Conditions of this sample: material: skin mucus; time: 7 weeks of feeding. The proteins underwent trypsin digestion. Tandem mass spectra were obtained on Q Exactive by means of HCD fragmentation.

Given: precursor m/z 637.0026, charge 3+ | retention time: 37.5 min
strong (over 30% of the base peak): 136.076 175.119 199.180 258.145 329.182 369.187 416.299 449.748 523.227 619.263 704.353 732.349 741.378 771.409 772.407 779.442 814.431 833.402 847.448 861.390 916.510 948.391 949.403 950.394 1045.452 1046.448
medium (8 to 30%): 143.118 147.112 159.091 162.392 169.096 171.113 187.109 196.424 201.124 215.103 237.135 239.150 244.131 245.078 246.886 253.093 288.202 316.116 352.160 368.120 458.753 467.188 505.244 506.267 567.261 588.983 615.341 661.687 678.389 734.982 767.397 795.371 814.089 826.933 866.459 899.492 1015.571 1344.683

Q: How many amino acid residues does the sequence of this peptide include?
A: The peptide has 17 residues.

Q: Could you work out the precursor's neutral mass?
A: With 1.00728 as the proton mass, (m/z − 1.00728) × 3 = 1907.986 Da.

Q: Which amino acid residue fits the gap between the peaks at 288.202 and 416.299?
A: The peaks are 128.097 apart, matching lysine (K) with residue mass 128.095.

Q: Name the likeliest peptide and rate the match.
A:
1. SGIAVHDDVVHTFDKIR	almost certain

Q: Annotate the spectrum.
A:
y1	175.119
b3	258.145
y2	288.202
b4	329.182
int VHD	352.160
int HDD	368.120
y3	416.299
y7-H2O²⁺	449.748
y7²⁺	458.753
int VHDD	467.188
y15³⁺	588.983
y10²⁺	615.341
y5	678.389
y12²⁺	741.378
y6	779.442
b8	795.371
y7	916.510
y8	1015.571
y11	1344.683